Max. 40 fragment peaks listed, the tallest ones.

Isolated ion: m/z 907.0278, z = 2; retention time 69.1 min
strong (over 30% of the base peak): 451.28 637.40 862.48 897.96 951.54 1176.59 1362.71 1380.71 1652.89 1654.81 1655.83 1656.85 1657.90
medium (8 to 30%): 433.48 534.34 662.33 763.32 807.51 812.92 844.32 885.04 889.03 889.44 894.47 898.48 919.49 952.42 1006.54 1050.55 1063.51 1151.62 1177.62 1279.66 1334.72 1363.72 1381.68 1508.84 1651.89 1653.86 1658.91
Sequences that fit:
  [TMTpro]-QTQTVGSGLWK[TMTpro]	confident
Mods: a TMTpro tag on the N-terminus and a TMTpro tag on K11 | Error: +1.1 ppm | Bonds covered: 10 of 10 | From protein: Vitamin B12 ABC transporter, B12-binding component BtuF (KY5_3634, A0A291QAK3) | Organism: Streptomyces formicae | Order taken from the database: none
Peaks accounted for: 451.28 [y1], 534.34 [b2], 637.40 [y2], 662.33 [b3], 763.32 [b4], 807.51 [y4], 862.48 [b5], 894.47 [y5], 897.96 [precursor-H2O++], 919.49 [b6], 951.54 [y6], 952.42 [y6 isotope], 1006.54 [b7], 1050.55 [y7], 1063.51 [b8], 1151.62 [y8], 1176.59 [b9], 1177.62 [b9 isotope], 1279.66 [y9], 1334.72 [a10], 1362.71 [b10], 1380.71 [y10], 1381.68 [y10 isotope]

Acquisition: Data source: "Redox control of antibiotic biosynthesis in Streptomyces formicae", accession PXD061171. The sample material stems from Streptomyces formicae. The sample: material: whole-cell biomass; medium: SFM agar; time: 5 days growth. Proteins were cut into peptides with trypsin. Instrument: Orbitrap Eclipse (fragmentation by CID). Fragment m/z values are accurate only to about 0.5.